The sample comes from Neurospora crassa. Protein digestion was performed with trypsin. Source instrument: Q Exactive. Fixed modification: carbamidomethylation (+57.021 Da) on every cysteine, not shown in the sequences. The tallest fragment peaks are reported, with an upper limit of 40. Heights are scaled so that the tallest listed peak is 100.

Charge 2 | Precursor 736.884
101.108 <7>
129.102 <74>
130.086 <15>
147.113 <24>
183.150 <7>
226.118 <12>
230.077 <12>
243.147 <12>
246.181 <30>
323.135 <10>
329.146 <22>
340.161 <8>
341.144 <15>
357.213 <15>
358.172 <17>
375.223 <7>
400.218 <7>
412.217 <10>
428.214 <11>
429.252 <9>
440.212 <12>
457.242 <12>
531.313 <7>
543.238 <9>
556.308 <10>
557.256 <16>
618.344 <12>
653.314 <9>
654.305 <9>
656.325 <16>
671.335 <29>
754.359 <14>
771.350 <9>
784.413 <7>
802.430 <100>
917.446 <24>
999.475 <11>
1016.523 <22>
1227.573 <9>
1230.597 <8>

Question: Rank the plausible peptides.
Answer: KNDVVDPSSGVEVK
How sure: almost certain, 99%

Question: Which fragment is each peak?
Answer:
mz,ion
802.430,y8
129.102,y1-H2O
246.181,y2
671.335,b6
147.113,y1
1016.523,y10
329.146,NDV internal
358.172,b3
557.256,PSSGVE internal
130.086,y1-NH3
341.144,b3-NH3
357.213,y3-H2O
243.147,b2
230.077,ND internal
226.118,b2-NH3
618.344,y6
440.212,b4-NH3
457.242,b4
999.475,b10
428.214,b8^2
556.308,b5
1227.573,b12
654.305,b6-NH3
340.161,b3-H2O
531.313,y5
375.223,y3
784.413,y8-H2O
101.108,a1

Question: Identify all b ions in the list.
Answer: b2, b3, b4, b5, b6, b8, b10 and b12.

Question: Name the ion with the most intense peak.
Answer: The signal at m/z 802.430 corresponds to y8, namely the last 8 residues (PSSGVEVK), charge 1+.

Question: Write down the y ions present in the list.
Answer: y1, y2, y3, y5, y6, y8 and y10.